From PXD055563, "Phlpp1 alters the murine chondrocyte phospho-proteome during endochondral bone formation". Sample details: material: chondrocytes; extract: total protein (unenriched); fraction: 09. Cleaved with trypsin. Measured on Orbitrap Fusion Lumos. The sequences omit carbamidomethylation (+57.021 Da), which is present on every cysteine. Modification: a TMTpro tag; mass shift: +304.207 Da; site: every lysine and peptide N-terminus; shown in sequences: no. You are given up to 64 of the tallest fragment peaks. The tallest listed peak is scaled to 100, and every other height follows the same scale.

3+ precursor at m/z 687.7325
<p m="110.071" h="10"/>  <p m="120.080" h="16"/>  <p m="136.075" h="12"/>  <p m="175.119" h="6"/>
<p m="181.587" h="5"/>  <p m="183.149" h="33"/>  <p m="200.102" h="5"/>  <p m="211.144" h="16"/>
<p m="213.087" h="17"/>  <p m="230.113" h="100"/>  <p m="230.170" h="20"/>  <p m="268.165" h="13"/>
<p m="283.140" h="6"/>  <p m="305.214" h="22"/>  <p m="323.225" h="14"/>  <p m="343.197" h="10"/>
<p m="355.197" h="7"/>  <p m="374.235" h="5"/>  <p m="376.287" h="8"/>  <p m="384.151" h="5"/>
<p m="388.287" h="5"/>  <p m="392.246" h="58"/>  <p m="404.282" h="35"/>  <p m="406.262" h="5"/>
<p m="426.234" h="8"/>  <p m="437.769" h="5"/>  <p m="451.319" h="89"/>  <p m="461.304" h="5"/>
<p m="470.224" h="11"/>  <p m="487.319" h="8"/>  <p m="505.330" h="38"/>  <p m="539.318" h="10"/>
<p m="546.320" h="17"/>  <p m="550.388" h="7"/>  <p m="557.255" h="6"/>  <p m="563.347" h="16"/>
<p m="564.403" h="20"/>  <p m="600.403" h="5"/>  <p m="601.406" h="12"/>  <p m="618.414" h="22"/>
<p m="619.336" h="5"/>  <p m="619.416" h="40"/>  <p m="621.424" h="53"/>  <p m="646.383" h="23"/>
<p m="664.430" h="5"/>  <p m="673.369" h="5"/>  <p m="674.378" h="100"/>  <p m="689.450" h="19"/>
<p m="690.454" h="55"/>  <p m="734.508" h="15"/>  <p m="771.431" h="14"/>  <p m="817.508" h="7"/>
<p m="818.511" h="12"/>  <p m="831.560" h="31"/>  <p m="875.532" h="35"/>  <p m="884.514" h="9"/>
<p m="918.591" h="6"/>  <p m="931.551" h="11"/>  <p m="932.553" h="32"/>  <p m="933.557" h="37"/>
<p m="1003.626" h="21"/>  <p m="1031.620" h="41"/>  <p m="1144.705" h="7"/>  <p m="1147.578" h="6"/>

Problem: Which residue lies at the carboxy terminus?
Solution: Residue: lysine (K).

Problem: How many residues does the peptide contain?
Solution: Peptide length = 15 residues.

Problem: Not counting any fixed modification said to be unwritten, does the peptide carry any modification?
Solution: Modifications to report: none.

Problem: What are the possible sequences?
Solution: SPGQPLGSDSPLGLK
Posterior probability: 0.99

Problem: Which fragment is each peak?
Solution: 268.165 -> internal PLG, 283.140 -> internal PGQ, 305.214 -> cleaved tag, 355.197 -> internal PLGS, 392.246 -> b1, 451.319 -> y1, 461.304 -> a2, 470.224 -> internal PLGSD, 546.320 -> b3, 557.255 -> internal PLGSDS, 564.403 -> y2, 621.424 -> y3, 646.383 -> a4, 674.378 -> b4, 734.508 -> y4, 771.431 -> b5, 831.560 -> y5, 884.514 -> b6, 918.591 -> y6

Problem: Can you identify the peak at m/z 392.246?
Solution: The peak at m/z 392.246 belongs to b1, i.e. the first residue (S), charge 1+.

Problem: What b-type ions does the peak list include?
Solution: b1, b3, b4, b5 and b6.

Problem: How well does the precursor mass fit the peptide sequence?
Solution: m/z calculated: 687.7327. Resulting error: -0.3 ppm.